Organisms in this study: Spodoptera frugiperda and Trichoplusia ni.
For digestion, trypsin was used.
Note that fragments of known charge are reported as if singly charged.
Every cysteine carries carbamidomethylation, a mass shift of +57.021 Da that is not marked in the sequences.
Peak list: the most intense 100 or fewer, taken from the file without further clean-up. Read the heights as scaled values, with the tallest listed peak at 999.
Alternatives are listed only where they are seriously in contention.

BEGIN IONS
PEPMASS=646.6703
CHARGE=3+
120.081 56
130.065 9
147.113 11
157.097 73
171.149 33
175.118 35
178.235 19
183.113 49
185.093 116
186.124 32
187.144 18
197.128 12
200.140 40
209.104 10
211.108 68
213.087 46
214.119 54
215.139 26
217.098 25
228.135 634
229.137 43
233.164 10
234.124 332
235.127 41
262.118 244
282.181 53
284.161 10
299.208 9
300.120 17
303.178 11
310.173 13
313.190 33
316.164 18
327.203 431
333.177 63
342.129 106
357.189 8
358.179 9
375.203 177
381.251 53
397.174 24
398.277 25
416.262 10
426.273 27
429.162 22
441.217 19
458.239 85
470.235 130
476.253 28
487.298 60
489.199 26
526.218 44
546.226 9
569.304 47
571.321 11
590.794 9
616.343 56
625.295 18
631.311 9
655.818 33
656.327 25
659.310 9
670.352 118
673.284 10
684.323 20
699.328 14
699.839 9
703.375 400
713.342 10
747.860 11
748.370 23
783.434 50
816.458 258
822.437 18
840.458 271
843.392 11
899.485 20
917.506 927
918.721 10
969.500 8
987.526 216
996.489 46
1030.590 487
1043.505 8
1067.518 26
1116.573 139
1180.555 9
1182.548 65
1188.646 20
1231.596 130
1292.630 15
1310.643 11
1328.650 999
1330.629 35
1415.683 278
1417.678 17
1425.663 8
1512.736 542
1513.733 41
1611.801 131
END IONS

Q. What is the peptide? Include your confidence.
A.
1. LNVVPSPDEFGLTVHADK	99%

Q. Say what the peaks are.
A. 147.113 y1, 333.177 y3, 470.235 y4, 569.304 y5, 670.352 y6, 783.434 y7, 840.458 y8, 987.526 y9, 1116.573 y10, 1231.596 y11, 1328.650 y12, 1415.683 y13, 1512.736 y14, 1611.801 y15, 228.135 b2, 327.203 b3, 426.273 b4, 822.437 b8, 1310.643 y12-18, 655.818 y12-18^2, 747.860 y14-18^2, 211.108 b2-17, 310.173 b3-17, 200.140 a2, 299.208 a3, 398.277 a4, 969.500 precursor^2, 157.097 int PS-28, 185.093 int PS, 186.124 int NV-28, 187.144 int LT-28, 197.128 int VP, 209.104 int HA, 213.087 int PD, 214.119 int NV, 215.139 int LT, 284.161 int VPS, 300.120 int SPD, 313.190 int NVV, 342.129 int PDE, 397.174 int PSPD, 429.162 int SPDE, 489.199 int PDEF, 526.218 int PSPDE, 673.284 int PSPDEF, 120.081 imm F, 229.137 b2 iso1, 1513.733 y14 iso1

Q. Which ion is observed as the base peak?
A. m/z 1328.650 represents y12, namely the last 12 residues (PDEFGLTVHADK), charge 1+.